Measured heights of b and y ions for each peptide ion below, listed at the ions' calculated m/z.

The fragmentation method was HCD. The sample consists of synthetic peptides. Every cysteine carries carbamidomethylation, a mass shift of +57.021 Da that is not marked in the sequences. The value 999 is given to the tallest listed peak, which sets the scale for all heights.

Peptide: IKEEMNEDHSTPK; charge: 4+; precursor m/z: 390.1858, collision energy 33
147.113	441 <y1>
242.186	112 <b2>
244.166	999 <y2>
250.639	18 <b4^2>
285.156	235 <y5^2>
342.669	149 <y6^2>
345.213	165 <y3>
371.229	97 <b3>
376.166	25 <b9^3>
407.190	86 <y7^2>
432.245	234 <y4>
464.212	137 <y8^2>
482.217	27 <y12^3>
500.271	107 <b4>
529.732	51 <y9^2>
569.304	235 <y5>
684.331	170 <y6>
813.374	83 <y7>
927.417	88 <y8>
1058.457	29 <y9>

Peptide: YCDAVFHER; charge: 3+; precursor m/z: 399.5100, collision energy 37
175.119	635 <y1>
221.114	280 <y3^2>
294.648	191 <y4^2>
304.162	380 <y2>
324.101	50 <b2>
344.182	59 <y5^2>
379.701	24 <y6^2>
437.214	6 <y7^2>
439.128	117 <b3>
441.220	676 <y3>
447.184	6 <b7^2>
510.165	19 <b4>
588.289	999 <y4>
687.357	276 <y5>
758.394	228 <y6>
873.421	109 <y7>

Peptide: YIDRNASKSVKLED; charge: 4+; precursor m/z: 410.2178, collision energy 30
134.045	999 <y1>
416.230	146 <y11^3>
454.572	646 <y12^3>
488.769	115 <y9^2>
492.267	967 <y13^3>
504.266	319 <y4>
518.265	146 <b9^2>
603.335	131 <y5>
681.355	152 <y12^2>
690.367	479 <y6>
733.363	90 <b6>